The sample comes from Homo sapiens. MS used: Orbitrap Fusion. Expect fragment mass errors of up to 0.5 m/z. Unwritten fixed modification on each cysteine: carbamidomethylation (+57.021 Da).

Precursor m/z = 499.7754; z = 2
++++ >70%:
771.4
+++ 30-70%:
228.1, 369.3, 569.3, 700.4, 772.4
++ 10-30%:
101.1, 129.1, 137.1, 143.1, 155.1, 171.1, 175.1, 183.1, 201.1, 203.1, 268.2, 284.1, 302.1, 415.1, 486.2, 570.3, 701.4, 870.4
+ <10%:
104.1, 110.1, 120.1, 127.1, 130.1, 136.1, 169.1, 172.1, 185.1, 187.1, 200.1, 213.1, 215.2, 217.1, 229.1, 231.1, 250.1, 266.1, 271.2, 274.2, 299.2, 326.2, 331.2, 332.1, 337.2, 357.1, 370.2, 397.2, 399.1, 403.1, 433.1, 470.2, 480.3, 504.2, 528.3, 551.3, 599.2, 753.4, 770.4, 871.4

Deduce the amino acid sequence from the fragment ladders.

The precursor sits at m/z 499.7754 with charge 2+, so the neutral mass is 997.536 Da.

From a start of water plus a proton (19.018), the y ions read from the C-terminal end:
y? 155.1: +136.1 = an open gap
y? 268.2: +113.1 = L/I
y? 369.3: +101.1 = T
y? 569.3: +200.0 = tentatively A + E, or L/I + S, or T + V, order unknown
y? 700.4: +131.1 = M
y? 771.4: +71.0 = A
y? 870.4: +99.0 = V
From the final y ion to the full peptide (MH+): 128.1 = tentatively K/Q, or A + G, order unknown

With a proton (1.007) as the starting point, the b ladder from the N-terminus reads:
b? 129.1: +128.1 = tentatively K/Q, or A + G, order unknown
b? 228.1: +99.0 = V
b? 299.2: +71.1 = A

From these steps alone: (128.1 Da)VAM(200.0 Da)TL(136.1 Da). Any L could be I.

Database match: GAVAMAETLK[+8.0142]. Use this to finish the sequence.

The gap of 128.1 is GA, calculated 128.059.
The gap of 200.0 is AE, calculated 200.080.
The gap of 136.1 is K[+8.0142], calculated 136.109.
Peptide mass: 997.536 Da (calculated).

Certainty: near certain
Interpreted peaks:
  155.1 y1
  268.2 y2
  369.3 y3
  569.3 y5
  700.4 y6
  771.4 y7
  870.4 y8
  129.1 b2
  228.1 b3
  299.2 b4
  137.1 y1-H2O
  250.1 y2-H2O
  480.3 y4-H2O
  551.3 y5-H2O
  753.4 y7-H2O
  101.1 a2
  200.1 a3
  271.2 a4
  104.1 imm. M
  370.2 y3 isotope
  570.3 y5 isotope
  701.4 y6 isotope
  772.4 y7 isotope
  871.4 y8 isotope